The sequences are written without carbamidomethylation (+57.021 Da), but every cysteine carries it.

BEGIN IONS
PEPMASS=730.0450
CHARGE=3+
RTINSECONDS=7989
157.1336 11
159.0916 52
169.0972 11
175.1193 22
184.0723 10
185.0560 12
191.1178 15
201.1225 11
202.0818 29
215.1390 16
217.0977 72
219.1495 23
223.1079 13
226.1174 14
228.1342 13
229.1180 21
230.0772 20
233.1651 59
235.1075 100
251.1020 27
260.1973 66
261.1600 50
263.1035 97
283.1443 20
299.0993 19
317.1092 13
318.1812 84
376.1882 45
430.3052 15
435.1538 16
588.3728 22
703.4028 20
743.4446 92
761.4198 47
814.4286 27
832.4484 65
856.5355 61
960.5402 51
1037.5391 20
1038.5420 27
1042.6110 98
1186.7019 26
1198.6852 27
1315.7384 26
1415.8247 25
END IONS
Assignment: FDNSYFVELLKEDSAGLLK, 99%
Mods: none
Molecular formula: C101H154N22O32
Calculated monoisotopic mass: 2187.1100 Da
Matched intensity: 37%
Neutral mass: 2187.113 Da
Order not fixed by the main ion series: F1-D2, N3-V7, S14-A15, G16-L17, L18-K19
Ions assigned: 260.20 y2; 430.31 y4; 588.37 y6; 703.40 y7; 832.45 y8; 960.54 y9; 1186.70 y11; 1315.74 y12; 263.10 b2; 814.43 y8-H2O; 235.11 a2; 299.10 int DNS-H2O; 317.11 int DNS; 376.19 int FVE

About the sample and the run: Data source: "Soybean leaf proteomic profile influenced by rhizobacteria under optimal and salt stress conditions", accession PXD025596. The sample was obtained from Glycine max. Sample conditions: material: leaf; setting: growth chamber, vermiculite; time: 28 days after planting. The proteins had been digested by trypsin. Instrument of acquisition: Q Exactive HF.